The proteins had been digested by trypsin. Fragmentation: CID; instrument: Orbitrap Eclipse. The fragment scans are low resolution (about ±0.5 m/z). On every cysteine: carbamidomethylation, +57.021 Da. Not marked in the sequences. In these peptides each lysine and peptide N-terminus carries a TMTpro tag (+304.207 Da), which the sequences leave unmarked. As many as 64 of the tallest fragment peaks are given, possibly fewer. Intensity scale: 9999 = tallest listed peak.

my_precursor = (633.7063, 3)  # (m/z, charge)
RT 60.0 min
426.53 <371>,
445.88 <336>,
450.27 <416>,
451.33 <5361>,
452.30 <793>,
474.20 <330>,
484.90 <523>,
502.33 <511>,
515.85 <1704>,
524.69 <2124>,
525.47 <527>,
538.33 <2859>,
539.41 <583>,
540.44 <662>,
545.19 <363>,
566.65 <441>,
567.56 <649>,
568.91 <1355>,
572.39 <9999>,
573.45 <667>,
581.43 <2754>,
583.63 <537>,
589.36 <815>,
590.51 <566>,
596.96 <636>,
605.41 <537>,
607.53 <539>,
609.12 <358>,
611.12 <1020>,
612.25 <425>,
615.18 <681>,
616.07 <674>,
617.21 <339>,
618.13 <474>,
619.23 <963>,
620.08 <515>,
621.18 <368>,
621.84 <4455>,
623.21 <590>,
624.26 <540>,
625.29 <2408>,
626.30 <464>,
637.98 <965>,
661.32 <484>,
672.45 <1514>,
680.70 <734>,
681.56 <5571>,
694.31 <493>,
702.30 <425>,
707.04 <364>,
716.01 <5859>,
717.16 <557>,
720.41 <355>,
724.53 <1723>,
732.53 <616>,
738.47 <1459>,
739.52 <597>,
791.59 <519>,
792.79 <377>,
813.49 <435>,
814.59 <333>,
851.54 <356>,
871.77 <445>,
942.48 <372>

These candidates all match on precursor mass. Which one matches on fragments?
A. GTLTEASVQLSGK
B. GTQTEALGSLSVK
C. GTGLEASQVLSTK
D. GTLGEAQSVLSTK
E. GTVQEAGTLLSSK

The peptide is GTVQEAGTLLSSK (E). b and y ion matches: 2 for A, 2 for B, 4 for C, 4 for D and 8 for E.

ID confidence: secure
Fragment matches: 572.39 = b9-H2O++, 716.01 = b12-H2O++, 681.56 = b11++, 451.33 = y1, 538.33 = y2, 581.43 = b9++, 625.29 = y3, 524.69 = b8++, 515.85 = b8-H2O++, 672.45 = b4-H2O or b11-H2O++, 738.47 = y4, 637.98 = b10++, 452.30 = y1 isotope, 739.52 = y4 isotope, 539.41 = y2 isotope, 626.30 = y3 isotope, 851.54 = y5